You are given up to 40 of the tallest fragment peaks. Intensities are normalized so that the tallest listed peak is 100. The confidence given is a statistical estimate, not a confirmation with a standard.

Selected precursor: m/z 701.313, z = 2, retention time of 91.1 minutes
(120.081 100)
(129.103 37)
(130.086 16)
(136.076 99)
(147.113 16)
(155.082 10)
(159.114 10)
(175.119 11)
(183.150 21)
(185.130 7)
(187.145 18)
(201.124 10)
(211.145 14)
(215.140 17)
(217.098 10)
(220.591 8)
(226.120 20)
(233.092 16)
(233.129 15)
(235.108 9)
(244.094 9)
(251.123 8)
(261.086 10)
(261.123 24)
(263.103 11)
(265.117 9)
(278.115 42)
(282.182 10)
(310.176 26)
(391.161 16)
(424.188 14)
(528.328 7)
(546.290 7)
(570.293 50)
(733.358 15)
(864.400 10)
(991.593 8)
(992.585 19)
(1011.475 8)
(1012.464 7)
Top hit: FDQFMYPYYK (prob. 99%)
Modifications: none; Molecular formula: C70H88N12O17S; Monoisotopic mass: 1400.6111 Da; Matched intensity: 61%; Bond coverage: 7 of 9; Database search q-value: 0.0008
Peak assignments:
(120.081 100) Imm-F
(129.103 37) y(1)-18
(130.086 16) y(1)-17
(136.076 99) Imm-Y
(147.113 16) y(1)
(155.082 10) unknown
(159.114 10) unknown
(175.119 11) unknown
(183.150 21) unknown
(185.130 7) unknown
(187.145 18) unknown
(201.124 10) unknown
(211.145 14) unknown
(215.140 17) unknown
(217.098 10) unknown
(220.591 8) unknown
(226.120 20) unknown
(233.092 16) unknown
(233.129 15) int YP-28
(235.108 9) a(2)
(244.094 9) int DQ
(251.123 8) unknown
(261.086 10) unknown
(261.123 24) int YP
(263.103 11) b(2)
(265.117 9) unknown
(278.115 42) unknown
(282.182 10) unknown
(310.176 26) y(2)
(391.161 16) b(3)
(424.188 14) y(6)-17^2+
(528.328 7) unknown
(546.290 7) unknown
(570.293 50) y(4)
(733.358 15) y(5)
(864.400 10) y(6)
(991.593 8) unknown
(992.585 19) unknown
(1011.475 8) y(7)
(1012.464 7) unknown

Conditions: Conditions of this sample: organism: Clostridium kluyveri-dominated enrichment culture; material: cell pellet; medium: mineral medium. Digestion protease: trypsin. The spectra come from Q Exactive, and fragmentation was by HCD.